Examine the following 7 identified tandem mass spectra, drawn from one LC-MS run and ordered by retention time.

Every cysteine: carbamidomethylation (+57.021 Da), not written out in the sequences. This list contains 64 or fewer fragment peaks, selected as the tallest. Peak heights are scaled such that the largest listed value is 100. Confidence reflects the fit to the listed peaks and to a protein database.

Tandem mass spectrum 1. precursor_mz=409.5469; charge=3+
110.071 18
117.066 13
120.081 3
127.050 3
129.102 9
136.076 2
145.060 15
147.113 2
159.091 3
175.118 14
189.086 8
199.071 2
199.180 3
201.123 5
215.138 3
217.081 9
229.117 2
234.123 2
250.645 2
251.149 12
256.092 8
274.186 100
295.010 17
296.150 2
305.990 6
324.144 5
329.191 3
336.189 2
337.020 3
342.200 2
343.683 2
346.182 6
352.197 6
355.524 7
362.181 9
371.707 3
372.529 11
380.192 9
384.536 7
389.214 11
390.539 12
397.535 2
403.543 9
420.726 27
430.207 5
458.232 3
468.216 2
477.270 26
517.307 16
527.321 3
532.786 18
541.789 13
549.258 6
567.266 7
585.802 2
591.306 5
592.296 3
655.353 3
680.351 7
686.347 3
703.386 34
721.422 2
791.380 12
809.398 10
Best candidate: GSELHWKDVR
Confidence in the match: confident, 99%
Cleavages seen: 9 of 9 | Protein match: Kinesin-like protein KIF1B (KIF1B, O60333) | Observed mass: 1225.619 Da
Fragment ions: {"110.071": "H immonium", "117.066": "a2+", "127.050": "b2-H2O+", "145.060": "b2+", "159.091": "W immonium", "175.118": "y1+", "189.086": "int(SE-CO)", "199.071": "int(SE-H2O)", "217.081": "int(SE)", "250.645": "y4-NH3++", "251.149": "int(LH)", "256.092": "b3-H2O+", "274.186": "y2+", "296.150": "int(HW-CO)", "324.144": "int(HW)", "343.683": "y5-NH3++", "352.197": "y5++", "362.181": "int(ELH-H2O)", "380.192": "int(ELH)", "389.214": "y3+", "390.539": "y9+++", "403.543": "parent-H2O+++", "420.726": "y6++", "430.207": "int(WKD)", "468.216": "b8-H2O++", "477.270": "y7++", "517.307": "y4+", "532.786": "y8-H2O++", "541.789": "y8++", "567.266": "int(HWKD)", "703.386": "y5+"}

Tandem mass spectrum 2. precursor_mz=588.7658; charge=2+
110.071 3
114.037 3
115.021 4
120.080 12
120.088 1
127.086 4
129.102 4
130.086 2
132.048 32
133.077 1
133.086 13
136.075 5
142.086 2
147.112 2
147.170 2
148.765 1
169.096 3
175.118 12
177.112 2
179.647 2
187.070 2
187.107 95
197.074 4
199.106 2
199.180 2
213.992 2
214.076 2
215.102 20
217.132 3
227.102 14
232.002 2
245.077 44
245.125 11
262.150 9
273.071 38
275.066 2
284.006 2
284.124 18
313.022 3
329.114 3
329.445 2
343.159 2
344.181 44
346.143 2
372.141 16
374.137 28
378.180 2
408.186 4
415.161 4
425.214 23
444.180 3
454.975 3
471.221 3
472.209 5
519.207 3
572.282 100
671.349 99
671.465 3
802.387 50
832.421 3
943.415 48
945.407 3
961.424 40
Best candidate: DVCMVFYSR
Confidence in the match: fairly confident, 90%
Cleavages seen: 7 of 8 | Protein match: Kinesin-like protein KIF1B (KIF1B, O60333) | Observed mass: 1175.517 Da
Fragment ions: {"120.080": "F immonium", "136.075": "Y immonium", "175.118": "y1+", "187.107": "a2+", "215.102": "b2+", "245.125": "y2-NH3+", "262.150": "y2+", "378.180": "int(MVF)", "408.186": "y3-NH3+", "425.214": "y3+", "572.282": "y4+", "671.349": "y5+", "802.387": "y6+"}

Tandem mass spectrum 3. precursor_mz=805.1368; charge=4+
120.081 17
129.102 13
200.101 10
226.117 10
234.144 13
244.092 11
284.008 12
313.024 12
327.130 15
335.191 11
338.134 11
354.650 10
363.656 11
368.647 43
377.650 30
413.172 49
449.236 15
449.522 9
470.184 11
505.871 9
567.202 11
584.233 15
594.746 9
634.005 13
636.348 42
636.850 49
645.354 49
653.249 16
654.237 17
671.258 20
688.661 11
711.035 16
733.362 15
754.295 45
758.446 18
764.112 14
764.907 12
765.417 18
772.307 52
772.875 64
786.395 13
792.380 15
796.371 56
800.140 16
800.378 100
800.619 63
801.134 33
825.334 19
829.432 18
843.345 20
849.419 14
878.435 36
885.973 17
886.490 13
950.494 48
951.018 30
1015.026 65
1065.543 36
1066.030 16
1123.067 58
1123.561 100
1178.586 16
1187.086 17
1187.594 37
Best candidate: [Acetyl]-QGEDNSTAQDTEELEKEIREDLPVNTSK
Confidence in the match: fairly confident, 90%
Cleavages seen: 14 of 27 | Protein match: Protein LYRIC (MTDH, Q86UE4) | Observed mass: 3216.518 Da
Fragment ions: {"129.102": "y1-H2O+", "200.101": "a2+", "234.144": "y2+", "335.191": "y3+", "449.236": "y4+", "634.005": "y16+++", "636.348": "y11++", "636.850": "y11++ M+1", "645.354": "y6+", "758.446": "y7+", "764.907": "y13++", "800.619": "parent-H2O++++", "829.432": "y14++", "885.973": "y15++", "950.494": "y16++", "1015.026": "y17++", "1065.543": "y18++", "1123.067": "y19++", "1123.561": "y19++ M+1", "1178.586": "y20-NH3++", "1187.086": "y20++", "1187.594": "y20++ M+1"}

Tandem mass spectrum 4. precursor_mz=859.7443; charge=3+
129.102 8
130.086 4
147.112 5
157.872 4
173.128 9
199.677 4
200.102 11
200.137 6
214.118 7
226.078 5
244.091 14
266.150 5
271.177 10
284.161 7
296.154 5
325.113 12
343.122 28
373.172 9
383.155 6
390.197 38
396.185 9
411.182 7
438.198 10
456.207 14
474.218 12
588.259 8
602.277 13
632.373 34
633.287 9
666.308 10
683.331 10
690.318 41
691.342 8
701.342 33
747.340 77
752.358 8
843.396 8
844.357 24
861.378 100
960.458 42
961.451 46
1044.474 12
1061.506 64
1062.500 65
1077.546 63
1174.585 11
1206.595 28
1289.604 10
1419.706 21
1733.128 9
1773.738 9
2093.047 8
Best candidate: GDSTLQVSSGLNENLTVNGGGWNEK as its M+1 isotope
Confidence in the match: fairly confident, 85%
Cleavages seen: 12 of 24 | Protein match: Protein LYRIC (MTDH, Q86UE4) | Observed mass: 2576.211 Da (M+1 peak)
Fragment ions: {"129.102": "y1-H2O+", "130.086": "y1-NH3+", "147.112": "y1+", "214.118": "int(VN)", "244.091": "int(NE)", "343.122": "b4-H2O+", "373.172": "y3-NH3+", "390.197": "y3+", "456.207": "b5-H2O+", "474.218": "b5+", "602.277": "b6+", "633.287": "y5+", "683.331": "b7-H2O+", "690.318": "y6+", "701.342": "b7+", "747.340": "y7+", "844.357": "y8-NH3+", "861.378": "y8+", "960.458": "y9+", "1044.474": "y10-NH3+", "1061.506": "y10+", "1174.585": "y11+"}

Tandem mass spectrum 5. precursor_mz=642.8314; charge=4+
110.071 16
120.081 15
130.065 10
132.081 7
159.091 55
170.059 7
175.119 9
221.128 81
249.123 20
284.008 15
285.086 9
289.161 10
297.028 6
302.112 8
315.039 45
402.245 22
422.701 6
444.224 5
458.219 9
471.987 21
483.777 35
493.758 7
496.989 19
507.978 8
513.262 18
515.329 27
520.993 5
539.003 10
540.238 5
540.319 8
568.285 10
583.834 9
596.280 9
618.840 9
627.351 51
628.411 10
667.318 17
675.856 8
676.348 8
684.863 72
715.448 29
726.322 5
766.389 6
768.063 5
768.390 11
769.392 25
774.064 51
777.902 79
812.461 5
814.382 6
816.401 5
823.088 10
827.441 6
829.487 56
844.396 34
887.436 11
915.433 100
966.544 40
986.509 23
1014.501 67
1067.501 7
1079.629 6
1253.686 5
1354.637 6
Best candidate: TFYRFEAVWDSSLHNSLLLNR
Confidence in the match: confident, 99%
Cleavages seen: 18 of 20 | Protein match: Kinesin-like protein KIF1B (KIF1B, O60333) | Observed mass: 2567.296 Da
Fragment ions: {"110.071": "H immonium", "120.081": "F immonium", "159.091": "W immonium", "175.119": "y1+", "221.128": "a2+", "249.123": "b2+", "289.161": "y2+", "302.112": "int(WD)", "402.245": "y3+", "422.701": "b6++", "458.219": "b7++", "483.777": "y8++", "515.329": "y4+", "540.319": "y9++", "568.285": "b4+", "583.834": "y10++", "596.280": "int(YRFE)", "618.840": "y11-NH3++", "627.351": "y11++", "628.411": "y5+", "675.856": "y12-H2O++", "676.348": "y12-NH3++", "684.863": "y12++", "715.448": "y6+", "769.392": "y13-NH3++", "774.064": "y19+++", "777.902": "y13++", "812.461": "y7-NH3+", "816.401": "a6+", "823.088": "y20+++", "827.441": "y14++", "829.487": "y7+", "844.396": "b6+", "887.436": "a7+", "915.433": "b7+", "966.544": "y8+", "986.509": "a8+", "1014.501": "b8+", "1079.629": "y9+", "1253.686": "y11+"}

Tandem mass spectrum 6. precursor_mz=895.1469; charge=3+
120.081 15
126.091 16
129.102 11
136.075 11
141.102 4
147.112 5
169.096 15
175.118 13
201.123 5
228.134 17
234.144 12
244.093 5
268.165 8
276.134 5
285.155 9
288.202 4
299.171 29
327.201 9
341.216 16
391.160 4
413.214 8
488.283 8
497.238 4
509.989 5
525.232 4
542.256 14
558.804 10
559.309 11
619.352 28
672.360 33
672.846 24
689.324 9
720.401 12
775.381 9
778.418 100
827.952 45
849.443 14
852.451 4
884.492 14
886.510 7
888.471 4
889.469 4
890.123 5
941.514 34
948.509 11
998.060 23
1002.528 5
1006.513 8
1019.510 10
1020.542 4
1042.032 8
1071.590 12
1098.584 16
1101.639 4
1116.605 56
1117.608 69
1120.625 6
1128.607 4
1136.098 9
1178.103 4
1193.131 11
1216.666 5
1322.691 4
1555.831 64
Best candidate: [Acetyl]-AGKNEFLNLVPDIEEIRPSSVVSK
Confidence in the match: fairly confident, 85%
Cleavages seen: 10 of 23 | Protein match: Kinesin-like protein KIF1B (KIF1B, O60333) | Observed mass: 2682.419 Da
Fragment ions: {"120.081": "F immonium", "129.102": "y1-H2O+", "147.112": "y1+", "228.134": "int(LN)", "234.144": "y2+", "244.093": "int(NE)", "299.171": "b3+", "327.201": "int(NLV)", "341.216": "int(LNL)", "391.160": "int(NEF)", "413.214": "b4+", "488.283": "int(FLNL)", "525.232": "b5-NH3+", "542.256": "b5+", "689.324": "b6+", "778.418": "y14++", "827.952": "y15++", "884.492": "y16++", "889.469": "parent-NH3+++", "941.514": "y17++", "998.060": "y18++", "1071.590": "y19++", "1128.607": "b10+", "1193.131": "y21++", "1555.831": "y14+"}

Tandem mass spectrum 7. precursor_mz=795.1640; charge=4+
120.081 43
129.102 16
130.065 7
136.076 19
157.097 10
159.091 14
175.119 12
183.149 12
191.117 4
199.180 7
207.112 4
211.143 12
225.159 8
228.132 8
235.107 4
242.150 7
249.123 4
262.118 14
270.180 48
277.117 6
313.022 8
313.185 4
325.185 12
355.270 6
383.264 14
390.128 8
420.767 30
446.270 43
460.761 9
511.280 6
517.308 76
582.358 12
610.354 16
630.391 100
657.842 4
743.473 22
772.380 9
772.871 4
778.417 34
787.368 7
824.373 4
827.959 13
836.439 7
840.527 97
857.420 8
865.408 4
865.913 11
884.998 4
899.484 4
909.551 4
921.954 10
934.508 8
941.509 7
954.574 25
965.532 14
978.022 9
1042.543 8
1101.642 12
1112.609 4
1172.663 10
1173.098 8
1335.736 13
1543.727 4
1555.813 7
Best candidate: GVLLQALNDKDM[Oxidation]NDWLYAFNPLLAGTIR
Confidence in the match: confident, 99%
Cleavages seen: 16 of 27 | Protein match: Kinesin-like protein KIF1B (KIF1B, O60333) | Observed mass: 3176.627 Da
Fragment ions: {"120.081": "F immonium", "129.102": "a2+", "136.076": "Y immonium", "157.097": "b2+", "159.091": "W immonium", "175.119": "y1+", "183.149": "int(PL-CO)", "207.112": "int(YA-CO)", "211.143": "int(PL)", "228.132": "int(LN)", "235.107": "int(YA)", "242.150": "int(LQ)", "262.118": "int(FN)", "270.180": "b3+", "313.185": "int(LQA)", "325.185": "int(NPL)", "355.270": "a4+", "383.264": "b4+", "420.767": "y8++", "446.270": "y4+", "517.308": "y5+", "582.358": "b6+", "630.391": "y6+", "657.842": "b12++", "743.473": "y7+", "840.527": "y8+", "865.408": "b15++", "921.954": "b16++", "954.574": "y9+", "1101.642": "y10+", "1335.736": "y12+", "1543.727": "b14+"}

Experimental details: Origin (species): Homo sapiens. Peptides were generated by digestion with trypsin. Precursors were fragmented using HCD.